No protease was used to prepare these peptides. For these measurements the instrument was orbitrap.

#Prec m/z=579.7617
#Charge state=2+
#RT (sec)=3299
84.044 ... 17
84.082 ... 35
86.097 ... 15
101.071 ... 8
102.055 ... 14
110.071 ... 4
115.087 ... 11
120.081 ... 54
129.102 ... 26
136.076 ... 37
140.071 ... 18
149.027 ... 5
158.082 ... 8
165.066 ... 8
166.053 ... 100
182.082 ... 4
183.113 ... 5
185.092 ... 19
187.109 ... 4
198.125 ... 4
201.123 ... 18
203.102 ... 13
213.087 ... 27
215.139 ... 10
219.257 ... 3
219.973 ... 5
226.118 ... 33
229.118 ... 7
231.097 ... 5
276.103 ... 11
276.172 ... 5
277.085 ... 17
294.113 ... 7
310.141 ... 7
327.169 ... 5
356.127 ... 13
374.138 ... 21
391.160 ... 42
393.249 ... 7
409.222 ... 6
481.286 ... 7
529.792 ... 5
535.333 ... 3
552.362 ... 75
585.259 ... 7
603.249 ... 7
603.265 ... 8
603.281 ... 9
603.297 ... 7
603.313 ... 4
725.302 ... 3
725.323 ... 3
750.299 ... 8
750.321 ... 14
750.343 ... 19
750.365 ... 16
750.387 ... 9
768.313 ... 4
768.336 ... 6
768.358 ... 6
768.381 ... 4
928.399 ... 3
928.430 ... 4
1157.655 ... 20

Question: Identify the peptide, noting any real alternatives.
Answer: ETFKDFPQM(+15.99) 0.98

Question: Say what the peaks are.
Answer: y1+ 166.053, y2+ 294.113, y3+ 391.160, y7+ 928.430, b2+ 231.097, b6+ 768.358, y2-H2O+ 276.103, y2-NH3+ 277.085, y3-CH4SO+ 327.169, y3-NH3+ 374.138, b2-H2O+ 213.087, b5-H2O+ 603.281, b6-H2O+ 750.343, a1+ 102.055, a2+ 203.102, imm(E-H2O) 84.044, imm(K-NH3) 84.082, imm(Q) 101.071, imm(F) 120.081

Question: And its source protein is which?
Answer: Eukaryotic peptide chain release factor GTP-binding subunit ERF3B (GSPT2, Q8IYD1), residues 595 to 603; number of other genes with the same peptide: 1.

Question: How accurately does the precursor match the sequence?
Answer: Calculated m/z 579.7604 implies an error of +2.2 ppm.

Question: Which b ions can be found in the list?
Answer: b2 and b6.